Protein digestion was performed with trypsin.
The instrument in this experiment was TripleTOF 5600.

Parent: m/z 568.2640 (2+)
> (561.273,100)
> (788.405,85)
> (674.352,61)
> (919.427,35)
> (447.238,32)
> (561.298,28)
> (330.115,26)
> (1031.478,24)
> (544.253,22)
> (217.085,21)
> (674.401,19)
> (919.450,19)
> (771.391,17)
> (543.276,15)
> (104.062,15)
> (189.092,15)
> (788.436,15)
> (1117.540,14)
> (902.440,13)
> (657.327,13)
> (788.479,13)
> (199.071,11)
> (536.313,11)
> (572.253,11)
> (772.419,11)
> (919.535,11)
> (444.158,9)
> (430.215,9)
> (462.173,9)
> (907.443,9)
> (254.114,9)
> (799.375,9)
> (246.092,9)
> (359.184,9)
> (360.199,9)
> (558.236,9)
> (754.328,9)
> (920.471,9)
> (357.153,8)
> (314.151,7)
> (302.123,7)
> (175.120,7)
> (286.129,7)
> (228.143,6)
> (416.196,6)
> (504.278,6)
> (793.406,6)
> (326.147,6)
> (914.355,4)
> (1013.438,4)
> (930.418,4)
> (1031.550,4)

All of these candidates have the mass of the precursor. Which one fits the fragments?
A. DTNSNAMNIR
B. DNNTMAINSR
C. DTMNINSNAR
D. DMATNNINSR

Option C.

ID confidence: 99%
Identified fragments: 175.120 y1, 360.199 y3, 447.238 y4, 561.273 y5, 674.352 y6, 788.405 y7, 919.450 y8, 217.085 b2, 462.173 b4, 228.143 y2-H2O, 430.215 y4-NH3, 543.276 y5-H2O, 544.253 y5-NH3, 657.327 y6-NH3, 771.391 y7-NH3, 902.440 y8-NH3, 199.071 b2-H2O, 330.115 b3-H2O, 444.158 b4-H2O, 558.236 b5-NH3, 189.092 a2, 246.092 internal MN